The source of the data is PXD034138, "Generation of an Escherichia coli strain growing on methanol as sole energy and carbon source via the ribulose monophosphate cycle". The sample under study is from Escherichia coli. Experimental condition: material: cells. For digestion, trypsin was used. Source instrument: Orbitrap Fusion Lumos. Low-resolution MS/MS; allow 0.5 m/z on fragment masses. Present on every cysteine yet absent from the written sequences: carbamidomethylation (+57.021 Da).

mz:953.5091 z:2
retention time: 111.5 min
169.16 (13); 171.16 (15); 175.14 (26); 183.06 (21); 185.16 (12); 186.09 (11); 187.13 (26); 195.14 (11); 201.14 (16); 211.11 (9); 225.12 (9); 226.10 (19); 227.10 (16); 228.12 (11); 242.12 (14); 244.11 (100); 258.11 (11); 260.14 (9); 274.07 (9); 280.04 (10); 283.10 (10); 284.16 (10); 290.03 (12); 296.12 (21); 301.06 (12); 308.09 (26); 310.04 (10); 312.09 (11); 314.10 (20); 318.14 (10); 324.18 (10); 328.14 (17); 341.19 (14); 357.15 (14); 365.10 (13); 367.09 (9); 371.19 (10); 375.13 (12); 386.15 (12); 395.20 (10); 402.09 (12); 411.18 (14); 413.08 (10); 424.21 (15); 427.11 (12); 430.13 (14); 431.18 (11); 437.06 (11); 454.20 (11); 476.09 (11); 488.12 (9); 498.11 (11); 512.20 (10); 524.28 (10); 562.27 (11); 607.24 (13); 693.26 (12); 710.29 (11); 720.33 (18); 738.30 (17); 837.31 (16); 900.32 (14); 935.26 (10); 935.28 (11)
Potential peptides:
- LGHTDTLVVCDAGLPIPK - 0.90
Calculated mass: 1905.0030 Da
Mass error: +0.3 ppm
Share of listed intensity explained: 31%
Backbone bonds with an ion: 8 of 17
Neutral mass: 1905.004 Da
Stretches of unproven order: L1-G2, T4-D5, T6-L7, V9-L14, P17-K18
Peak assignments: 244.11 (y2); 357.15 (y3); 454.20 (y4); 171.16 (b2); 308.09 (b3); 524.28 (b5); 738.30 (b7); 837.31 (b8); 226.10 (y2-18); 290.03 (b3-18); 607.24 (b6-18); 720.33 (b7-18); 280.04 (a3); 710.29 (a7)